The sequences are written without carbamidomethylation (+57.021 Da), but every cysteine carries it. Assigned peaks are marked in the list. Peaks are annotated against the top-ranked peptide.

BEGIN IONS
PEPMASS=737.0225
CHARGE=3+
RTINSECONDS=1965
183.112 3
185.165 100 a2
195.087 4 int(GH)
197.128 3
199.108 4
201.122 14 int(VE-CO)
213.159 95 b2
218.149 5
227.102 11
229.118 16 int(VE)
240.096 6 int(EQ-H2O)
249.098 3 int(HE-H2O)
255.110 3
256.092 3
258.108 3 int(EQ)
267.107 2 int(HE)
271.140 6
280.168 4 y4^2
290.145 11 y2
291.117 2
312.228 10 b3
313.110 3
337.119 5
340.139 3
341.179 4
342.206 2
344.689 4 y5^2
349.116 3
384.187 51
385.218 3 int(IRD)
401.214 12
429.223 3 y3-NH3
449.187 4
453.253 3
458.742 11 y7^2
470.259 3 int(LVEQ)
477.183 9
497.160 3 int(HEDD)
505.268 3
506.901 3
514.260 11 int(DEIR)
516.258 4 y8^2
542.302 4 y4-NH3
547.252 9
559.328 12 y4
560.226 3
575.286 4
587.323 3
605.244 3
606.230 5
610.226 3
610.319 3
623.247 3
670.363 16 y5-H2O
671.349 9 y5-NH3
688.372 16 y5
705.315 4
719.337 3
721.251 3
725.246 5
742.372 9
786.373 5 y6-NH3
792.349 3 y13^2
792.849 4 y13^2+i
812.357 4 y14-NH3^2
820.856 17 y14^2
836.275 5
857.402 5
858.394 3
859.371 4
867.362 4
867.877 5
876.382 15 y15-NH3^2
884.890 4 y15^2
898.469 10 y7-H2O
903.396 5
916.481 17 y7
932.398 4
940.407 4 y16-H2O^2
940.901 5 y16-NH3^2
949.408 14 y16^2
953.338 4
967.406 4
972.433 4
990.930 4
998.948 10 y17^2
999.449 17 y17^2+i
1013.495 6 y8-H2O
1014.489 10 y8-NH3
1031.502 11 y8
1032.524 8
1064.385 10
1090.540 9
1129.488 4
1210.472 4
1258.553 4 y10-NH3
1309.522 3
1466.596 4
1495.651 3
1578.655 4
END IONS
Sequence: VLVEQGNGHEDDIDEIRDR
How sure: 99%
Modifications: none | Chemical formula: C90H145N29O36 | Error: +2.2 ppm | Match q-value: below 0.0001 | Protein: Uncharacterized protein (LMXM_08_29_1000, E9ALX2) | Protein positions: 32-50 | Precursor neutral mass: 2208.046 Da | Order not fixed by the main ion series: V1-L2, N7-D11, I13-D14, I16-R17, D18-R19

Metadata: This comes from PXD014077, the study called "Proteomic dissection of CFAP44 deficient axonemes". The biological material was derived from Leishmania mexicana MHOM/GT/2001/U1103. Conditions of this sample: strain: MHOM/GT/2001/U1103 Cas9 T7; material: flagellar skeletons (axonemes) of promastigotes; genotype: parental (Cas9 T7); extract: detergent- and salt-insoluble flagellar skeleton fraction. The peptides result from digestion with trypsin. These are HCD spectra acquired on Q Exactive.